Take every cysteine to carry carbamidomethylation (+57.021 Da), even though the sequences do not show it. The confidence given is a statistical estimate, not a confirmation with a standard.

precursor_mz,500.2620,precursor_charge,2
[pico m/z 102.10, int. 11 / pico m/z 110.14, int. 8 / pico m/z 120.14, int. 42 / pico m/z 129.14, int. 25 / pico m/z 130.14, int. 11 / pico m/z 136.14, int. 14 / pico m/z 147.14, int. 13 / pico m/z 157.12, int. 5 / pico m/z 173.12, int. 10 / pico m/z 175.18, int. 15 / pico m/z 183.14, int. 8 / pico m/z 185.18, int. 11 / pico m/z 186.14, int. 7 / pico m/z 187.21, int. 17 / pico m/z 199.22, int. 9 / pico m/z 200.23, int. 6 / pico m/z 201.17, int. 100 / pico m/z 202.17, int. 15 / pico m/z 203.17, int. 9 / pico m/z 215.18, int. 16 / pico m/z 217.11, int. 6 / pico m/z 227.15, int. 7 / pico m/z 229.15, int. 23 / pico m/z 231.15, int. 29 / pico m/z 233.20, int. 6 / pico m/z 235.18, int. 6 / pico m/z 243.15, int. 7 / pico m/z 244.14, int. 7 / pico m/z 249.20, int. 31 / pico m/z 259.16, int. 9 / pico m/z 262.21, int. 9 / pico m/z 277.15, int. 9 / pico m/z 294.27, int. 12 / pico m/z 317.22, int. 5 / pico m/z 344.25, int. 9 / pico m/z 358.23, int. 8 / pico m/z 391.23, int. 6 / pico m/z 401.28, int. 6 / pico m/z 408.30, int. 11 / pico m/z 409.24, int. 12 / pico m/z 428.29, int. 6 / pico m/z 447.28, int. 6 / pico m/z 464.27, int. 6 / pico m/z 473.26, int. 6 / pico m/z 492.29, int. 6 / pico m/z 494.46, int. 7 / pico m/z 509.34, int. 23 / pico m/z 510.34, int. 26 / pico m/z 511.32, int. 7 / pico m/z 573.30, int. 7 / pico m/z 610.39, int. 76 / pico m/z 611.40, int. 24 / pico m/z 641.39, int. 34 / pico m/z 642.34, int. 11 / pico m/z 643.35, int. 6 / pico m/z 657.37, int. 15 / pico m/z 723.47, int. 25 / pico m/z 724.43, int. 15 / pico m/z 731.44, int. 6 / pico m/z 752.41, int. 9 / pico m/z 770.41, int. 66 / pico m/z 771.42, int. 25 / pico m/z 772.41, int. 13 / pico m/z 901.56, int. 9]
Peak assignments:
| m/z | ion |
|---|---|
| 147.14 | y1 +K |
| 294.27 | y2 +F |
| 408.30 | y3 +N |
| 509.34 | y4 +T |
| 610.39 | y5 +T |
| 723.47 | y6 +I |
| 277.15 | b2 +EF |
| 129.14 | y1-H2O |
| 391.23 | y3-NH3 |
| 492.29 | y4-NH3 |
| 259.16 | b2-H2O |
| 473.26 | b4-H2O |
| 102.10 | a1 |
| 249.20 | a2 |
| 120.14 | imm F |
| 611.40 | y5 isotope |
| 724.43 | y6 isotope |
Proposed peptide: EFITTNFK [99%]
Modified residues: none
Formula: C47H70N10O14
Intensity explained: 34%
From protein: Restriction modification system DNA specificity domain (Nmar_0610, A9A377)
Order taken from the database: E1-F2

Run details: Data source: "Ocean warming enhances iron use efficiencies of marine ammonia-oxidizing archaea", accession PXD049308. The sample comes from Nitrosopumilus maritimus SCM1. Sample conditions: strain: SCM1; material: whole cells; medium: trace metal clean medium with 1 mM ammonia. The digest was prepared with trypsin. The mass spectrometer used for acquisition was Orbitrap Fusion. Fragment tolerance: 0.5 m/z.